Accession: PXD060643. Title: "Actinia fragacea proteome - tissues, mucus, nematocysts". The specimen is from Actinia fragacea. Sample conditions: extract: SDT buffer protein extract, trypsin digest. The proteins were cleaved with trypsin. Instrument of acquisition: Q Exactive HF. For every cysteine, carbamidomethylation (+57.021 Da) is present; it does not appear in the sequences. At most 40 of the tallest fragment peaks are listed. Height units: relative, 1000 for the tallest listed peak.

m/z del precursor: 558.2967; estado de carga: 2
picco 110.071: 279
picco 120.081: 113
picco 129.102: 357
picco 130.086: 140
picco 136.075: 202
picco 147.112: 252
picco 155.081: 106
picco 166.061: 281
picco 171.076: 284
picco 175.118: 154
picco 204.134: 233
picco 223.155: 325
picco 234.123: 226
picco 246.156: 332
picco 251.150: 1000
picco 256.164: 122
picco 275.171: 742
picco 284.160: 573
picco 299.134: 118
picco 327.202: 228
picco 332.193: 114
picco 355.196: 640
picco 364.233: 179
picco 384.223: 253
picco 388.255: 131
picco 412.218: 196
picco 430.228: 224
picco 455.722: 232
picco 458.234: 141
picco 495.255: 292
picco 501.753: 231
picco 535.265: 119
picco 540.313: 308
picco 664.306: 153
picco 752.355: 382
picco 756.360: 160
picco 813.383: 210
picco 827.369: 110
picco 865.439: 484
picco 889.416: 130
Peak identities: 110.071 imm H | 129.102 y1-H2O | 130.086 y1-NH3 | 136.075 imm Y | 147.112 y1 | 223.155 a2 | 251.150 b2 | 256.164 internal IAA | 275.171 y2 | 332.193 y3 | 364.233 b3 | 495.255 y4 | 501.753 y9 2+ | 752.355 y7 | 865.439 y8
Interpretation: LHIAADYGQK
Confidence: 99%
Mods: none
Matched intensity: 47%
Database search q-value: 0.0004
From protein: Myotrophin-like (LOC116286781, A0A6P8GY91)
Residues: 39-48
Observed mass: 1114.579 Da
Order taken from the database: A4-D6